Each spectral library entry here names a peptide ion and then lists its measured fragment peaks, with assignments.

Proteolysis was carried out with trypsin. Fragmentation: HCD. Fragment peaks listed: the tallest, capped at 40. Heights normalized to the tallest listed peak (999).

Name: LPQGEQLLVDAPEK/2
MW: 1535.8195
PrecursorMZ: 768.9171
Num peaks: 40
115.087 112
120.081 120
129.103 274 y1-H2O
130.087 123 y1-NH3
147.114 368 y1
175.120 241
183.150 383 a2
186.088 125 int QG
198.124 145 int PQ-CO
211.146 249 b2
226.120 569 int PQ
227.102 215 int PE
283.142 165 int PQG
288.137 266
373.210 999 y3
412.185 267 int PQGE
444.247 887 y4
539.247 120
540.244 165 int PQGEQ
559.276 504 y5
653.330 251 b6
658.342 354 y6
703.867 217 y13-NH3++
712.377 719 y13++
738.414 123 a7
761.871 150
766.412 221 b7
771.419 474 y7
777.377 134
865.463 130
884.510 231 y8
914.504 127
924.453 256
980.508 128
1012.582 191 y9
1093.583 133 b10
1094.564 236
1198.635 612 y11
1309.674 172 y12-NH3
1326.703 240 y12
How sure: 0.99

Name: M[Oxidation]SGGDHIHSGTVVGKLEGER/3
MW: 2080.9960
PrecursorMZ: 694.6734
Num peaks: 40
110.072 189 Imm-H
129.103 999
147.113 209
175.120 219 y1
186.124 86
200.140 124
207.081 92 a2
226.156 101
239.151 113
244.167 645
251.151 172
336.205 330
361.185 127 y3
444.254 102 y8++
449.288 188
490.227 136 y4
498.305 97
539.724 223 b11-H2O++
548.730 135 b11++
550.337 86
603.313 278 y5
673.342 124 p-CH4SO+++
684.872 132 y13++
696.349 495
696.450 593
731.410 113 y6
740.424 117
741.421 146
788.428 635 y7
828.456 120
887.498 362 y8
924.477 124 y18++
967.993 99 y19++
968.474 97
1011.506 86
1135.542 149
1142.542 177
1186.568 238
1231.669 122 y12
1368.730 86 y13
How sure: 0.99

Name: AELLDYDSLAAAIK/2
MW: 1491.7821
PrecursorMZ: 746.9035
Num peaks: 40
110.072 254
120.081 526
129.103 350 y1-H2O
130.087 138 y1-NH3
136.076 243 Imm-Y
145.098 99
147.114 328 y1
155.082 113
169.099 101
171.114 98
173.093 468 a2
175.120 240
183.150 142
197.130 115
199.181 184
201.088 999 b2
211.145 108
212.103 144
215.140 147
216.099 98
228.135 152
260.196 134 y2
314.172 433 b3
331.235 138 y3
341.147 99
342.204 99 int LLD
402.272 155 y4
428.290 293
473.308 131 y5
664.383 130
673.426 100 y7
757.453 112
763.451 149
788.458 124 y8
861.496 186
862.497 222
951.514 162 y9
1066.547 436 y10
1179.625 213 y11
1207.641 127
How sure: 0.90